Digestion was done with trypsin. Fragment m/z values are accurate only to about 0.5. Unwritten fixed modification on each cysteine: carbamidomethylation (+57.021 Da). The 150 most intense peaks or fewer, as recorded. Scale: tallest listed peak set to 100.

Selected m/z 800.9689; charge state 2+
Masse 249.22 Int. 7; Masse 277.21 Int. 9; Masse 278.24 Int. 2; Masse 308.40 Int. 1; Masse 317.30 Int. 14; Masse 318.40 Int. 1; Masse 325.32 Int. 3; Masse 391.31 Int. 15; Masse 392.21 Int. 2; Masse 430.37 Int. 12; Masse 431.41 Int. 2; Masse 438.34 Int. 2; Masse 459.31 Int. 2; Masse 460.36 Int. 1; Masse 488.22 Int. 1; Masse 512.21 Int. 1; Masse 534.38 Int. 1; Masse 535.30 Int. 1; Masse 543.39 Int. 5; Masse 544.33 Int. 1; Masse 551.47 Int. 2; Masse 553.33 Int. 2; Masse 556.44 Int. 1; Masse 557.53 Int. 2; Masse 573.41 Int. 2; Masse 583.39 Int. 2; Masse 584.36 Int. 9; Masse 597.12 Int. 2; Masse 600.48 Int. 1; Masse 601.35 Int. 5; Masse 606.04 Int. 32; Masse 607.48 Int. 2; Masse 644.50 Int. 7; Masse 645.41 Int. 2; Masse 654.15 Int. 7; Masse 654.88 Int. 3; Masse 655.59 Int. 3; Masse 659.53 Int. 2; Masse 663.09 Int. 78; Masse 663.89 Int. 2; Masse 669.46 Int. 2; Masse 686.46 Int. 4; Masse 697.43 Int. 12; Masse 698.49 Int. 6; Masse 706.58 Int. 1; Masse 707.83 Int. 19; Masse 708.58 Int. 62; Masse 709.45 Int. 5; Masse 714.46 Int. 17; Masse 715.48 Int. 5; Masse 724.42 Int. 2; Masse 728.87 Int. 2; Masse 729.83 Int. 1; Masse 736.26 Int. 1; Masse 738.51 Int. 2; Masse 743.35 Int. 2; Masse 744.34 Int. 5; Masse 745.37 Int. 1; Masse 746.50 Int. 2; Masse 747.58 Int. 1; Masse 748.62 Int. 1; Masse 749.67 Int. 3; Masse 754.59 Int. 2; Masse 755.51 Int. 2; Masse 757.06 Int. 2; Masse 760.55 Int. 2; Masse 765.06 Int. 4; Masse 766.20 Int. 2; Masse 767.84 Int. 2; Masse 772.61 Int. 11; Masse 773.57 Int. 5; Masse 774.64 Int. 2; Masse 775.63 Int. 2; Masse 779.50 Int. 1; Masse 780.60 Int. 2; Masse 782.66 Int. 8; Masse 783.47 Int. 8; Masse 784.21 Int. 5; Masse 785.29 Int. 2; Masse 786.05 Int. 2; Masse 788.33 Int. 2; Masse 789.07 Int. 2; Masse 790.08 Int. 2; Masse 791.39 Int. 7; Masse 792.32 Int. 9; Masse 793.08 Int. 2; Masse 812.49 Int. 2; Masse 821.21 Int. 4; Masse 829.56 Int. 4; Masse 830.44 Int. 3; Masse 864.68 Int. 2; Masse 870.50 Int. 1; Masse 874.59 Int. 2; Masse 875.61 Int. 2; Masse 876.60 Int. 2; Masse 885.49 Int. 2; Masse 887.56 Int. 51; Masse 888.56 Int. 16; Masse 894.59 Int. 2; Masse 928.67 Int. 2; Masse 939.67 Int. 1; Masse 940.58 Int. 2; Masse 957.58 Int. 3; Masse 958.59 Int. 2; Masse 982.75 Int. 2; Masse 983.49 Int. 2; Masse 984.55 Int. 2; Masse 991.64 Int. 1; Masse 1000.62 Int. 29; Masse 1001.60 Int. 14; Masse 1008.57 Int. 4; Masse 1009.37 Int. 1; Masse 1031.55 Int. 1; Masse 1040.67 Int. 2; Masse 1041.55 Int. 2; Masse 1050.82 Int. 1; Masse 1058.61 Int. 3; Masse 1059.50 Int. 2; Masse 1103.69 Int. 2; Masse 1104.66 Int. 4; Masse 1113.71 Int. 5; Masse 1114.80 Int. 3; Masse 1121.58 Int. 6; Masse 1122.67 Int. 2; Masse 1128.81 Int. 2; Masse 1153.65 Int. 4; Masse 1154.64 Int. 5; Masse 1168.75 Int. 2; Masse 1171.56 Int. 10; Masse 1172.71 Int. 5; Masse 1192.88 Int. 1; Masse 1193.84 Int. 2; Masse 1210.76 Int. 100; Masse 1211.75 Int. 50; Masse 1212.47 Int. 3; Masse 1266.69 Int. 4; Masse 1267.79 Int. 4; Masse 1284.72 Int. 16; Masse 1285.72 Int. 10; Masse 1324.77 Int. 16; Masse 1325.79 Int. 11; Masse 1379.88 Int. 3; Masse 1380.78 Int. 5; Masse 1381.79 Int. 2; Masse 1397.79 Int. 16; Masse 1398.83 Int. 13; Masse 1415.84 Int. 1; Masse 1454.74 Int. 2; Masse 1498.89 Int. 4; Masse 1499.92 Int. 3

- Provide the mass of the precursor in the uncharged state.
  1599.923 Da, calculated as (m/z − 1.00728) × 2.

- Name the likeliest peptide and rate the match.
  LYNPLLDQTLIIGK
Certainty: near certain
Also possible: none found

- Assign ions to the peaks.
  249.22: a2 | 277.21: b2 | 317.30: y3 | 391.31: b3 | 392.21: b3 isotope | 430.37: y4 | 431.41: y4 isotope | 543.39: y5 | 544.33: y5 isotope | 573.41: a5 | 584.36: b5-NH3 | 601.35: b5 | 606.04: y11++ | 644.50: y6 | 645.41: y6 isotope | 663.09: y12++ | 686.46: a6 | 697.43: b6-NH3 | 698.49: b6-NH3 isotope | 714.46: b6 | 715.48: b6 isotope | 755.51: y7-NH3 | 772.61: y7 | 773.57: y7 isotope | 792.32: precursor-H2O++ | 812.49: b7-NH3 | 829.56: b7 | 887.56: y8 | 888.56: y8 isotope | 957.58: b8 | 958.59: b8 isotope | 1000.62: y9 | 1001.60: y9 isotope | 1058.61: b9 | 1059.50: b9 isotope | 1113.71: y10 | 1114.80: y10 isotope | 1153.65: b10-H2O | 1154.64: b10-NH3 | 1171.56: b10 | 1172.71: b10 isotope | 1210.76: y11 | 1211.75: y11 isotope | 1266.69: b11-H2O | 1284.72: b11 | 1285.72: b11 isotope | 1324.77: y12 | 1325.79: y12 isotope | 1379.88: b12-H2O | 1380.78: b12-NH3 | 1381.79: b12-NH3 isotope | 1397.79: b12 | 1398.83: b12 isotope

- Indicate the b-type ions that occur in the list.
  b2, b3, b5, b6, b7, b8, b9, b10, b11 and b12.

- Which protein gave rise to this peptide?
  Thioredoxin domain-containing protein (A0A8W8N7I4), residues 68 to 81; number of other genes with the same peptide: 1.